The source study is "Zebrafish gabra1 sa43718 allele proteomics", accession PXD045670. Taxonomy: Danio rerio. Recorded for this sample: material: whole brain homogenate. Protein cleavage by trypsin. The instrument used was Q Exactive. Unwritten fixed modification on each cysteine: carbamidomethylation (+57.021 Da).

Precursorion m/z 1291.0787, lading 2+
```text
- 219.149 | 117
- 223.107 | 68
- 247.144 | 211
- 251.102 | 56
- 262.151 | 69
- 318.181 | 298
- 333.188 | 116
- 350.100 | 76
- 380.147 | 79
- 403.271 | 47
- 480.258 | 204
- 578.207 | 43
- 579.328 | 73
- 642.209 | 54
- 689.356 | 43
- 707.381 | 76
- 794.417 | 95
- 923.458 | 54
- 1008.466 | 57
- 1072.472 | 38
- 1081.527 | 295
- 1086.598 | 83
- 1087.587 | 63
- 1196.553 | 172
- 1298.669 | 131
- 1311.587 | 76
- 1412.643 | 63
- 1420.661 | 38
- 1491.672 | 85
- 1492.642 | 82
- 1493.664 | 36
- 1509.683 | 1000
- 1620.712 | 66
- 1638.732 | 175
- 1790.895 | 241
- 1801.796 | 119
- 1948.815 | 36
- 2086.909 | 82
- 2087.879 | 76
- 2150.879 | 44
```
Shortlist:
  FVAISDM(ox)YEPTDDGTESQVFASR [almost certain, 99%]
Formula: C111H165N27O42S
Calculated monoisotopic mass: 2580.1326 Da
Precursor error: +4.0 ppm
Matched intensity: 76%
Backbone bonds with an ion: 18 of 22
Measured neutral mass: 2580.143 Da
Peak assignments:
- a2, 219.149
- b2, 247.144
- y2, 262.151
- b3, 318.181
- y3, 333.188
- int. SDM(ox), 350.100
- y4, 480.258
- y5, 579.328
- y6, 707.381
- y7, 794.417
- y8, 923.458
- b9-CH4SO, 1008.466
- b9, 1072.472
- y10, 1081.527
- y11, 1196.553
- y12, 1311.587
- y13, 1412.643
- y14-H2O, 1491.672
- y14-NH3, 1492.642
- y14, 1509.683
- y15-H2O, 1620.712
- y15, 1638.732
- y16, 1801.796
- y17, 1948.815
- y19, 2150.879